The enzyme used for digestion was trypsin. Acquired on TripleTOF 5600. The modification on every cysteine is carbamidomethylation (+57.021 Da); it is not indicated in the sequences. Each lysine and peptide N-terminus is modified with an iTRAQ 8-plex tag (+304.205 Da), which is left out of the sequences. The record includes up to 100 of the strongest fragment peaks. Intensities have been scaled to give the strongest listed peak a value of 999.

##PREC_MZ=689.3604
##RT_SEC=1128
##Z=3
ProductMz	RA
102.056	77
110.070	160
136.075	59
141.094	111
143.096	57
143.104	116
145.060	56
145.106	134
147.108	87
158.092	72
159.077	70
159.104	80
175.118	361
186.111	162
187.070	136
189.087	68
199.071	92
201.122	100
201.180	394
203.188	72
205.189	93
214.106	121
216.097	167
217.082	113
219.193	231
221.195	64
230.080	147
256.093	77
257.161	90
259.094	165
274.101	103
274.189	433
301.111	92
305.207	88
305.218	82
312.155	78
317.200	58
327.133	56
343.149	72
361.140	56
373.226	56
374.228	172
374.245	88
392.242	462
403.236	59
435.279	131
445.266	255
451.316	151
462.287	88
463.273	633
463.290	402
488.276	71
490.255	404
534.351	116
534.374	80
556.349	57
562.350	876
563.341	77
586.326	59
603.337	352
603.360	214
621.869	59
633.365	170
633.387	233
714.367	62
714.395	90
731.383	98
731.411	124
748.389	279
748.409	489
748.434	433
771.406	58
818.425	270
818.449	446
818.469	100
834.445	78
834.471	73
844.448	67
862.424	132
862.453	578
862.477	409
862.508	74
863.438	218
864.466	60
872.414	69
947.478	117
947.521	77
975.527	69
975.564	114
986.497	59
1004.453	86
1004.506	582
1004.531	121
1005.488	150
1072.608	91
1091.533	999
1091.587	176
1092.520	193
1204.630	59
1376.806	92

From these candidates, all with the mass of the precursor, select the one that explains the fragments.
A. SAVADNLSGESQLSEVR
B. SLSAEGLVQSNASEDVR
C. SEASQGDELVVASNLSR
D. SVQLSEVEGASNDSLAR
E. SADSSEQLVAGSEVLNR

Option: A; peptide: SAVADNLSGESQLSEVR.

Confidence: confident, 99%
Matched peaks:
175.12	y1+
274.19	y2+
403.24	y3+
490.26	y4+
603.34	y5+
731.41	y6+
818.43	y7+
947.48	y8+
1004.51	y9+
1091.53	y10+
1204.63	y11+
392.24	b1+
463.29	b2+
562.35	b3+
633.39	b4+
748.41	b5+
862.45	b6+
975.53	b7+
158.09	y1-NH3+
257.16	y2-NH3+
586.33	y5-NH3+
714.37	y6-NH3+
986.50	y9-H2O+
445.27	b2-H2O+
844.45	b6-H2O+
435.28	a2+
534.35	a3+
145.06	int SG
159.08	int AD-CO
187.07	int AD
189.09	int ES-CO
199.07	int ES-H2O
201.12	int LS
216.10	int SQ
217.08	int ES
256.09	int SGE-H2O
274.10	int SGE
102.06	Imm-E